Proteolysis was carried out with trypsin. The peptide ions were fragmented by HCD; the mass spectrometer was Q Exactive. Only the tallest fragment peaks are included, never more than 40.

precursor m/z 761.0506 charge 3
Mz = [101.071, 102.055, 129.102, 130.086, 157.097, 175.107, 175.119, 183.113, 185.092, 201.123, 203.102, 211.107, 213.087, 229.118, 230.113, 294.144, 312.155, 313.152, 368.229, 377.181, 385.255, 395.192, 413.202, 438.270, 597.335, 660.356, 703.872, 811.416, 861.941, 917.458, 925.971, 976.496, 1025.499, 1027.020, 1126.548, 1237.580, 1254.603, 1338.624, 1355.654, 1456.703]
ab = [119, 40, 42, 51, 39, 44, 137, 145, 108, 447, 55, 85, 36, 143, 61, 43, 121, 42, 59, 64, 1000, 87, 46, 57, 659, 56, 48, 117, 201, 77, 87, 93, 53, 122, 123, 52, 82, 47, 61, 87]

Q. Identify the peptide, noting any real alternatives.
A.
* EVTTQTTNSPRPIGSDPDPLR (0.99)

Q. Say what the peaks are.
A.
mz,ion
101.071,immonium Q
102.055,a1
157.097,internal SP-CO
175.107,internal TT-CO
175.119,y1
185.092,internal SP
201.123,a2
203.102,internal TT
211.107,b2-H2O
213.087,internal DP
229.118,b2
230.113,internal TQ
312.155,b3-H2O
368.229,y3-NH3
385.255,y3
413.202,b4-H2O
597.335,y5
660.356,y12++
703.872,y13++
811.416,y15++
861.941,y16++
917.458,y17-NH3++
925.971,y17++
976.496,y18++
1027.020,y19++

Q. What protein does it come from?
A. Proteasome inhibitor PI31 subunit (PI31, Q9V637), residues 160 to 180.

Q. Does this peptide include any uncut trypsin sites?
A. Zero missed sites.

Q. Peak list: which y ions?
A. y1, y3, y5, y12, y13, y15, y16, y17, y18 and y19.

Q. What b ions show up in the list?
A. b2.